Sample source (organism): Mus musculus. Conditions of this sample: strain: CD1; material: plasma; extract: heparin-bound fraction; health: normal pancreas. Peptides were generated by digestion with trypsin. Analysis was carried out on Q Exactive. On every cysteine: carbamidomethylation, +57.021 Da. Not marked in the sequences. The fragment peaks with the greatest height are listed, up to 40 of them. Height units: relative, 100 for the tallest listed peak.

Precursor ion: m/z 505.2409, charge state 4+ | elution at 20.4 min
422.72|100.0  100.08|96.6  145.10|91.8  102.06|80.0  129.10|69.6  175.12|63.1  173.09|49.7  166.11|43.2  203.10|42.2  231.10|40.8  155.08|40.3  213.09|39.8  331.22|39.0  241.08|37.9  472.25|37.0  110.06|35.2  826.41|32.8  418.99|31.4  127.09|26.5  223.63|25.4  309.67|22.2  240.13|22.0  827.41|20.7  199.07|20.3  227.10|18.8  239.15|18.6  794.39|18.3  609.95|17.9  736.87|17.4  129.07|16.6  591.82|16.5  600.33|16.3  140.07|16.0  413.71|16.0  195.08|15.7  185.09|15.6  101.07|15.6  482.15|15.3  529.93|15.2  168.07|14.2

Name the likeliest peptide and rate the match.
ATEEDGSEQKVPEATN[Deamidated]RR, very high, 99%

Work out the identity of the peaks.
y1: 175.12
y2: 331.22
y2++: 166.11
y3++: 223.63
y5++: 309.67
y7++: 422.72
y8++: 472.25
y10++: 600.33
y13++: 736.87
y14++: 794.39
y14+++: 529.93
b2: 173.09
y7-H2O: 826.41
y7-H2O++: 413.71
y10-NH3++: 591.82
b2-H2O: 155.08
a2: 145.10
int(TE-CO): 203.10
int(TE-H2O): 213.09
int(PE): 227.10
int(TE): 231.10
Q immonium: 101.07
E immonium: 102.06

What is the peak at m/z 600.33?
Ion: y10++. m/z: 600.33. Corresponds to the last 10 residues (QKVPEATNRR), charge 2+.

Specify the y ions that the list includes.
y1, y2, y3, y5, y7, y8, y10, y13 and y14.

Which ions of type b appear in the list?
b2.